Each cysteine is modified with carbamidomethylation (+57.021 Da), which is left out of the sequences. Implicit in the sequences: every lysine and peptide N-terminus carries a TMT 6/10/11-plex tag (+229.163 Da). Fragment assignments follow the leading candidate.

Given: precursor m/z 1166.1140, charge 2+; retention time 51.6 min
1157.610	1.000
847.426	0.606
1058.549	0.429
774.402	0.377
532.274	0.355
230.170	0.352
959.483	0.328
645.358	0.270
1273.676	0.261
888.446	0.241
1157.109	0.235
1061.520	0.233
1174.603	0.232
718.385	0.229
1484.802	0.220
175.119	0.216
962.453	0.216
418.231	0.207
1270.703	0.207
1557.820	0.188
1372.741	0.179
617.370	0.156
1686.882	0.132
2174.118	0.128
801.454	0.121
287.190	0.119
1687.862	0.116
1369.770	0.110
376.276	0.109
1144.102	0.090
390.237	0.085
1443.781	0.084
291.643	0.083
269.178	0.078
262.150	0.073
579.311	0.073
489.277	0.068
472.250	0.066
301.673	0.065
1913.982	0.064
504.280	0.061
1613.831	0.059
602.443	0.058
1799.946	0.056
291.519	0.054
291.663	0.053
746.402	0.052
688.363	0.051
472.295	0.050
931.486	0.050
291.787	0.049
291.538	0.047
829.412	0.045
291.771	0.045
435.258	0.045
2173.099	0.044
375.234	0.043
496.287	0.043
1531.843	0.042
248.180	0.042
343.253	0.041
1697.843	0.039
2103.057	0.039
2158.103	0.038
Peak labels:
175.119	y1
262.150	y2
375.234	y3
489.277	y4
718.385	y6
847.426	y7
962.453	y8
1061.520	y9
1174.603	y10
1273.676	y11
1372.741	y12
1443.781	y13
1557.820	y14
1799.946	y16
1913.982	y17
287.190	b1
418.231	b2
532.274	b3
645.358	b4
774.402	b5
888.446	b6
959.483	b7
1058.549	b8
1157.610	b9
1270.703	b10
1369.770	b11
1484.802	b12
1613.831	b13
472.250	y4-NH3
829.412	y7-H2O
390.237	a2
504.280	a3
746.402	a5
931.486	a7
1157.109	prec-H2O++
230.170	whole tag
Assignment: GMNIENAVVIVDETQNLSR
P(correct): 0.99
Not ruled out: none
Matched intensity: 80% | From protein: Phosphate starvation-inducible protein PhoH (DQK91_19915, A0A6P1ZCR4) | Residues: 305-323 | Order taken from the database: T14-Q15

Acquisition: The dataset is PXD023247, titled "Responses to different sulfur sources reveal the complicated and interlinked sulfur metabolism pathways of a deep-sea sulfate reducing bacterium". This one is from Oceanidesulfovibrio marinus. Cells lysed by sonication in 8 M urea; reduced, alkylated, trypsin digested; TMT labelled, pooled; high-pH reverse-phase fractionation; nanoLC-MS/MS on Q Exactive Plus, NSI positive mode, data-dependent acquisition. The sample: run type: fraction series; strain: CS1; material: cells. The peptides result from digestion with trypsin. Mass spectrometer: Q Exactive Plus. Fragmentation method: HCD.